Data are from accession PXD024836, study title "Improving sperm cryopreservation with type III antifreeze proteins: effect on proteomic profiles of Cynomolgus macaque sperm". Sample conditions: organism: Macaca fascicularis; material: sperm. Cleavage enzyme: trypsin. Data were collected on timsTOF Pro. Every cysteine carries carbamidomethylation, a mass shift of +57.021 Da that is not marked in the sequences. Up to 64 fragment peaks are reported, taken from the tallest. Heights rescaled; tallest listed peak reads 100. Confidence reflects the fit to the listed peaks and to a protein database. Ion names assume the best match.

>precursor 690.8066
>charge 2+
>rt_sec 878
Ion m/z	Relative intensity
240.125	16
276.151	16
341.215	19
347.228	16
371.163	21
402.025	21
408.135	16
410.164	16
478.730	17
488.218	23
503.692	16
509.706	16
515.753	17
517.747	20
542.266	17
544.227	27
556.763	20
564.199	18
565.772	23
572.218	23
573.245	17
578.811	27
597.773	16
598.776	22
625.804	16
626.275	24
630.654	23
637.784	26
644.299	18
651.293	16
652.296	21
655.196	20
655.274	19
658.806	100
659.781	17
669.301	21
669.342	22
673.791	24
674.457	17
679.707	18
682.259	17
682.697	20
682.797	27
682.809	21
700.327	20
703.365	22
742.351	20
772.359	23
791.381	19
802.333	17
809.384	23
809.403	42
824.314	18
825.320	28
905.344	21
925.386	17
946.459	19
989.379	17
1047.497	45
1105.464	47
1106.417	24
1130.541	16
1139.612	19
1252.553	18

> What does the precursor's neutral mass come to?
Neutral mass: 1379.599 Da; formula: (m/z − 1.00728) × 2.

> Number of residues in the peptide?
Residues: 11.

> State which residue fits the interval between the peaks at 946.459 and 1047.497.
Subtraction gives 101.038, which matches the residue mass of threonine (T) (101.048).

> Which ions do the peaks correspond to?
276.151 y2, 503.692 b8 2+, 515.753 y9-NH3 2+, 544.227 b9-H2O 2+, 565.772 y10-CH4SO 2+, 572.218 b4, 597.773 y10 2+, 658.806 precursor-CH4SO 2+, 791.381 y7-H2O, 809.403 y7, 905.344 b7, 946.459 y8, 1047.497 y9, 1105.464 b9

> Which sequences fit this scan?
WM[+15.9949]THGEFTVEK - 99%

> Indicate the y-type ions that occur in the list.
y2, y7, y8, y9 and y10.

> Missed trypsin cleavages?
No, none.

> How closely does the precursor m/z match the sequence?
m/z calculated: 690.8163. Resulting error: -14.0 ppm.

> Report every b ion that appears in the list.
b4, b7, b8 and b9.